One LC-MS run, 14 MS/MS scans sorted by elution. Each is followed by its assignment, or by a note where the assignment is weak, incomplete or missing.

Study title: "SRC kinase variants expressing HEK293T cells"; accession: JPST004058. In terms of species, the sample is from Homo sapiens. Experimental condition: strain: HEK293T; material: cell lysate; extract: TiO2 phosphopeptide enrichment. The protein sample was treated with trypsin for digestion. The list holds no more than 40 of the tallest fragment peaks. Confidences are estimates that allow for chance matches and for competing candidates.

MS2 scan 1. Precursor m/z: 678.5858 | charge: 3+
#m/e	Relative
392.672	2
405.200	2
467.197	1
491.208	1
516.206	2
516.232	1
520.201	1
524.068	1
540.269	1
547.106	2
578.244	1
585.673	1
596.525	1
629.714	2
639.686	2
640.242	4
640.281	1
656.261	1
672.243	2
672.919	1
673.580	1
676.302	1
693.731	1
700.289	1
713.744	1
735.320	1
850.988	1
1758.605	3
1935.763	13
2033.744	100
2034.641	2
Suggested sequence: DREDSPERC(cam)SDS(ph)DEEK (35%); or DREDSPERC(cam)S(ph)DSDEEK (35%); or DREDS(ph)PERC(cam)SDSDEEK (15%)
Too few site-determining ions to place the modification firmly.
Organism: Homo sapiens
Peaks accounted for for the leading candidate: {"405.200": "y3", "516.206": "b4", "640.242": "y15+++", "672.919": "precursor-NH3+++", "700.289": "b6", "1758.605": "b14", "2033.744": "precursor"}

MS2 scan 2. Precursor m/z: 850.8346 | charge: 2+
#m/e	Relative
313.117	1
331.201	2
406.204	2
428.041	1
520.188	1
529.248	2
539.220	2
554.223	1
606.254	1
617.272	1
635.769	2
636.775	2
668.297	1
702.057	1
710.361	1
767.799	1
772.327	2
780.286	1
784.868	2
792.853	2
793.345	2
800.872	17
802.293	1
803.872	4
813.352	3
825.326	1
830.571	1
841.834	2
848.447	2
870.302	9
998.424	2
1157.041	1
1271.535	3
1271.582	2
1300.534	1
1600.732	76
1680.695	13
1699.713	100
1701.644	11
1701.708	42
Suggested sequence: QGGSASQSQPS(ph)PC(cam)DSK (55%)
Peaks accounted for: {"313.117": "b4-NH3", "606.254": "y5", "772.327": "y7-H3PO4", "813.352": "b9-H2O", "841.834": "precursor-H2O++", "870.302": "y7"}

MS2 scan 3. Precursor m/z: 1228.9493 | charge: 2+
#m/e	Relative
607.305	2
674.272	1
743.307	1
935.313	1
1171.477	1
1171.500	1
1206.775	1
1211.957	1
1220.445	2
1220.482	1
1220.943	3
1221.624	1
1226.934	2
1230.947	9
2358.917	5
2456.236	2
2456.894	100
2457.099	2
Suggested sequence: SQNSQESTADES(ph)EDDM(ox)SSQASK (25%); or SQNSQES(ph)TADESEDDM(ox)SSQASK (20%); or SQNSQEST(ph)ADESEDDM(ox)SSQASK (10%)
Too few site-determining ions to place the modification firmly.
Peaks accounted for for the leading candidate: {"607.305": "y6", "674.272": "b6", "743.307": "b7-H2O", "1220.445": "precursor-NH3++", "1220.943": "precursor-NH3++ isotope", "2456.894": "precursor"}

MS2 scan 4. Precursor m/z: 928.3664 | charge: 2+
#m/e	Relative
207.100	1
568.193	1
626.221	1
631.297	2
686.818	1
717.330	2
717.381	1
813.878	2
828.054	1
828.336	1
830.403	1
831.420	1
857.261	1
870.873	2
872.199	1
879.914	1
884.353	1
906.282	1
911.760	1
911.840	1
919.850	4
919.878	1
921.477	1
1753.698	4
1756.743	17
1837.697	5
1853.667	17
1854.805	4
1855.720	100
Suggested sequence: NSS(ph)DQEGNNISSSSGHR (30%); or NS(ph)SDQEGNNISSSSGHR (30%)
Too few site-determining ions to place the modification firmly.
Peaks accounted for for the leading candidate: {"686.818": "y13++", "717.330": "y7", "830.403": "y8", "919.850": "precursor-NH3++", "1855.720": "precursor"}

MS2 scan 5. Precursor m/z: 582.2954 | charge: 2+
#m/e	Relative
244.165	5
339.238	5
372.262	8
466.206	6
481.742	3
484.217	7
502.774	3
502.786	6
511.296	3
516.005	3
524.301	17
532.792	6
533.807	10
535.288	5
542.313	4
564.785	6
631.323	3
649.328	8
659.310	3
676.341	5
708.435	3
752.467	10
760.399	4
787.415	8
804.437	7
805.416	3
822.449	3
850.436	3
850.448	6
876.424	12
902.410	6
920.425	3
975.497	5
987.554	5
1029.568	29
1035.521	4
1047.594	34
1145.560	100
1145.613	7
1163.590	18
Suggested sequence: QGQTS(ph)PIKPK (80%); or QGQT(ph)SPIKPK (5%)
Too few site-determining ions to place the modification firmly.
Organism: Homo sapiens
Peaks accounted for for the leading candidate: {"244.165": "y2", "372.262": "y3", "484.217": "b5-H3PO4", "752.467": "y7-H3PO4", "822.449": "b8-H3PO4", "850.448": "y7", "902.410": "b8-H2O", "920.425": "b8", "1035.521": "y9", "1163.590": "precursor"}

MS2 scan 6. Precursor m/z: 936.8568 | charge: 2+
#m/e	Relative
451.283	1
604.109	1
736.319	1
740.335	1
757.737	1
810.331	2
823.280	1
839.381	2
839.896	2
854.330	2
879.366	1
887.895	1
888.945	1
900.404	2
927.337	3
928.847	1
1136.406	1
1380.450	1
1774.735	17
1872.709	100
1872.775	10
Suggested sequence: RKPS(ph)TSDDSDS(ph)NFEK (15%); or RKPS(ph)TSDDS(ph)DSNFEK (10%); or RKPS(ph)TS(ph)DDSDSNFEK (10%); or RKPSTS(ph)DDSDS(ph)NFEK (5%)
Too few site-determining ions to place the modification firmly.
Peaks accounted for for the leading candidate: {"451.283": "b4-H3PO4", "1872.709": "precursor"}

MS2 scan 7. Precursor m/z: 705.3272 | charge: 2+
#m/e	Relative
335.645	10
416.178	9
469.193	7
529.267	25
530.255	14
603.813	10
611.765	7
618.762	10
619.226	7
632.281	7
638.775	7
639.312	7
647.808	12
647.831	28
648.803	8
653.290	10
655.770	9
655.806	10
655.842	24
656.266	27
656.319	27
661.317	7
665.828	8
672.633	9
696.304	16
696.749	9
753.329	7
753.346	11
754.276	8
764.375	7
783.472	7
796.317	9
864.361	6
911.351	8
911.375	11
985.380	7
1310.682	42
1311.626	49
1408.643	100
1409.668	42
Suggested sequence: NTAELQPES(ph)GKR (90%)
Modified residues: phosphorylation on S9
Formula: C54H93N18O24P
Theoretical neutral mass: 1408.6348 Da
Mass error: +3.6 ppm
Bond coverage: 4 of 11
Organism: Homo sapiens
Peaks accounted for: {"416.178": "b4", "529.267": "b5", "639.312": "b6-H2O", "656.266": "y5", "753.329": "y6", "864.361": "y7-NH3"}

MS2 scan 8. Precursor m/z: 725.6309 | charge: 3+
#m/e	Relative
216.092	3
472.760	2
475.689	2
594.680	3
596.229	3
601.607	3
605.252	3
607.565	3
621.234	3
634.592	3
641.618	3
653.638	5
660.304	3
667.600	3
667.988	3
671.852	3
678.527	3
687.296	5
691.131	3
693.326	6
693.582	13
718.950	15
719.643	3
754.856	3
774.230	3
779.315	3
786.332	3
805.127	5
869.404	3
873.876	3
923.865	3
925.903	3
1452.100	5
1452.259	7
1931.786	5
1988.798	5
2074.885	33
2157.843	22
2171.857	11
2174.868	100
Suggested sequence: WGSQGNRT(ph)PS(ph)PNSNEQQK (25%); or WGSQGNRTPS(ph)PNS(ph)NEQQK (15%); or WGSQGNRT(ph)PSPNS(ph)NEQQK (10%)
Too few site-determining ions to place the modification firmly.
Peaks accounted for for the leading candidate: {"475.689": "b8-NH3++", "596.229": "y10-NH3++", "869.404": "b8-H3PO4", "873.876": "y15-H3PO4++", "1931.786": "y16", "1988.798": "y17", "2174.868": "precursor"}

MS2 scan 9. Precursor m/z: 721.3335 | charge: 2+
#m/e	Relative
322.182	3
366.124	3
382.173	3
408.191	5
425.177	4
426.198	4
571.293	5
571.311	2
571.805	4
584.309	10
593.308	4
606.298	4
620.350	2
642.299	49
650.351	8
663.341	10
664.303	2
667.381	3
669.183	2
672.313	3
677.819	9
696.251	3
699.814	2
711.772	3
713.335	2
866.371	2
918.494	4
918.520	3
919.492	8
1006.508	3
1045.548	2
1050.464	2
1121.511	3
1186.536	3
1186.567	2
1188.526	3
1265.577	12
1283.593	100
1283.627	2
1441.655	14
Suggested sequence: SAPTS(ph)PTATNISSK (80%); or SAPT(ph)SPTATNISSK (5%)
Too few site-determining ions to place the modification firmly.
Organism: Homo sapiens
Peaks accounted for for the leading candidate: {"426.198": "b5-H3PO4", "593.308": "y12-H3PO4++", "642.299": "y12++", "677.819": "y13++", "918.494": "y9", "1186.536": "y11", "1265.577": "y12-H2O", "1283.593": "y12", "1441.655": "precursor"}

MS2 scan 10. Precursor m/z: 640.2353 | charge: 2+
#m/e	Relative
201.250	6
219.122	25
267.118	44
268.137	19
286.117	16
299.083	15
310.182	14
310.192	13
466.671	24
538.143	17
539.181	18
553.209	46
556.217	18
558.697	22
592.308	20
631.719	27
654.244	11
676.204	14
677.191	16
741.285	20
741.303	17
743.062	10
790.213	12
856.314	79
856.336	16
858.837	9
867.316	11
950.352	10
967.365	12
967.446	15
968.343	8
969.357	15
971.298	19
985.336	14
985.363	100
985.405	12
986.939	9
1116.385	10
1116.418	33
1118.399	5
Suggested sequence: YMEDSTY(ph)YK (60%); or YMEDSTYY(ph)K (40%)
Too few site-determining ions to place the modification firmly.
Organism: Homo sapiens
Peaks accounted for for the leading candidate: {"267.118": "a2", "310.182": "y2", "539.181": "b4", "553.209": "y3", "558.697": "y8++", "631.719": "precursor-NH3++", "654.244": "y4", "741.285": "y5", "856.314": "y6", "968.343": "y7-NH3", "985.363": "y7", "1116.385": "y8"}

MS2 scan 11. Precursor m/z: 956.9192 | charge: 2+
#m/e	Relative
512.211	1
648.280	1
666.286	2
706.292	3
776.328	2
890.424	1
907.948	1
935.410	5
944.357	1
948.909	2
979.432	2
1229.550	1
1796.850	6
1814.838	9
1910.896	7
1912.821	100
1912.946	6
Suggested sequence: RGS(ph)LPDTQPSQGPST(ph)PK (55%); or RGS(ph)LPDTQPSQGPS(ph)TPK (35%)
Too few site-determining ions to place the modification firmly.
Organism: Homo sapiens
Peaks accounted for for the leading candidate: {"512.211": "y4", "648.280": "y6-H2O", "666.286": "y6", "706.292": "b6", "776.328": "y7-H2O", "935.410": "b8", "1229.550": "b11-H2O", "1912.821": "precursor"}

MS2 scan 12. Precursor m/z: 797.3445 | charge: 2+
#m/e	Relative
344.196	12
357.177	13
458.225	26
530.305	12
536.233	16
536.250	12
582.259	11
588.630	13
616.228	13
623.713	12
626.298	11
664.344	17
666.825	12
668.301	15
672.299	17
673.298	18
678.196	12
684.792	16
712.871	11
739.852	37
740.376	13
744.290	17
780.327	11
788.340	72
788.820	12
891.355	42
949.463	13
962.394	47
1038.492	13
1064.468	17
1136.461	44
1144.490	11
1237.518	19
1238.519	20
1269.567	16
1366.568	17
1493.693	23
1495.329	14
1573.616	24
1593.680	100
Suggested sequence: NLETSSAFQSSS(ph)QK (70%); or NLETSSAFQSS(ph)SQK (20%); or NLETSSAFQS(ph)SSQK (10%)
Too few site-determining ions to place the modification firmly.
Organism: Homo sapiens
Peaks accounted for for the leading candidate: {"344.196": "y3-H3PO4", "357.177": "b3", "458.225": "b4", "616.228": "y5", "744.290": "y6", "788.340": "precursor-H2O++", "788.820": "precursor-NH3++", "891.355": "y7", "962.394": "y8", "1038.492": "y10-H3PO4", "1136.461": "y10", "1237.518": "y11", "1238.519": "y11 isotope", "1366.568": "y12", "1593.680": "precursor"}

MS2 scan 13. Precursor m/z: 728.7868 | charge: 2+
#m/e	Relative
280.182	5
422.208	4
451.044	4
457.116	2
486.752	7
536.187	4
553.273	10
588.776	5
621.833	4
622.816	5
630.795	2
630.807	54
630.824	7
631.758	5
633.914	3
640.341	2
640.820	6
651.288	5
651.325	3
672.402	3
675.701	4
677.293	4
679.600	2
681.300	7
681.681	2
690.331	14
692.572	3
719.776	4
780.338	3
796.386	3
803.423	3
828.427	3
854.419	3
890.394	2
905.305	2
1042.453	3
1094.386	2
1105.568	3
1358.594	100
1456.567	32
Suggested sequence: GSY(ph)VS(ph)IHSSGFR (60%); or GS(ph)Y(ph)VSIHSSGFR (20%); or GS(ph)YVS(ph)IHSSGFR (10%)
Too few site-determining ions to place the modification firmly.
Peaks accounted for for the leading candidate: {"553.273": "y5", "651.288": "y11-H3PO4++", "690.331": "y6", "719.776": "precursor-H2O++", "803.423": "y7", "1456.567": "precursor"}

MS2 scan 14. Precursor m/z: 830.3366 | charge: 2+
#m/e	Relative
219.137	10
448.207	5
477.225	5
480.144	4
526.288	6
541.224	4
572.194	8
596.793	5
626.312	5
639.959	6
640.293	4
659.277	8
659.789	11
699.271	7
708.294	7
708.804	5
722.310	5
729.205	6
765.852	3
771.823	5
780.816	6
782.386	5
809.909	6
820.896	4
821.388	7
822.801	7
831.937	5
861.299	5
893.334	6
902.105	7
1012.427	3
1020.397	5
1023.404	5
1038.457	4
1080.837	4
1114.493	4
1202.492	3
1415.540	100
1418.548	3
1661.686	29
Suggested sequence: MLPSLQES(ph)MDGDEK (55%); or MLPS(ph)LQESMDGDEK (5%)
Too few site-determining ions to place the modification firmly.
Peaks accounted for for the leading candidate: {"448.207": "y4", "659.277": "y12-H3PO4++", "699.271": "y12-H2O++", "782.386": "b7-NH3", "1020.397": "y9-H3PO4", "1114.493": "b10-H3PO4", "1415.540": "y12"}